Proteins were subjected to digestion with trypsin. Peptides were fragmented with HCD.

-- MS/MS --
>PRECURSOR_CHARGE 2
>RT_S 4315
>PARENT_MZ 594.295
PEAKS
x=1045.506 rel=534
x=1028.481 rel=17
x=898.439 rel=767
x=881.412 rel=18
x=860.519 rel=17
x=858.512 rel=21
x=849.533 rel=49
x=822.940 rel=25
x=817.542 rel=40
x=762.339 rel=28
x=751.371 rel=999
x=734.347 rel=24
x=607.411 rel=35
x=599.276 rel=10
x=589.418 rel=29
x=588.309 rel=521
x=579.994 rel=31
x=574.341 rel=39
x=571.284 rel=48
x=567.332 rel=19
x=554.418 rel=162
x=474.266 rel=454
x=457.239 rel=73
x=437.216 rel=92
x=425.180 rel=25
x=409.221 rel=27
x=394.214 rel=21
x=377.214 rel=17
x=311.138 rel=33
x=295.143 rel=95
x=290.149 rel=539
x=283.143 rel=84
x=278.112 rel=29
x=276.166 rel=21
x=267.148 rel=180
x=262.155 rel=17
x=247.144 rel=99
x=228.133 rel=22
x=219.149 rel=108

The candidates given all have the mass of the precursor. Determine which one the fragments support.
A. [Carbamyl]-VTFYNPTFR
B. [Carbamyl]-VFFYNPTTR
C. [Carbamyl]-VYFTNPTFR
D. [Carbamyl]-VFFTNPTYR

B. Totals of matched b and y ions: 1 for A, 9 for B, 1 for C and 5 for D.

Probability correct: 0.99
Fragment annotation: 276.166 is y2; 377.214 is y3; 474.266 is y4; 588.309 is y5; 751.371 is y6; 898.439 is y7; 1045.506 is y8; 290.149 is b2; 437.216 is b3; 457.239 is y4-NH3; 571.284 is y5-NH3; 734.347 is y6-NH3; 881.412 is y7-NH3; 1028.481 is y8-NH3; 262.155 is a2; 409.221 is a3; 267.148 is int(FF-CO); 278.112 is int(YN); 283.143 is int(FY-CO); 295.143 is int(FF); 311.138 is int(FY); 425.180 is int(FYN)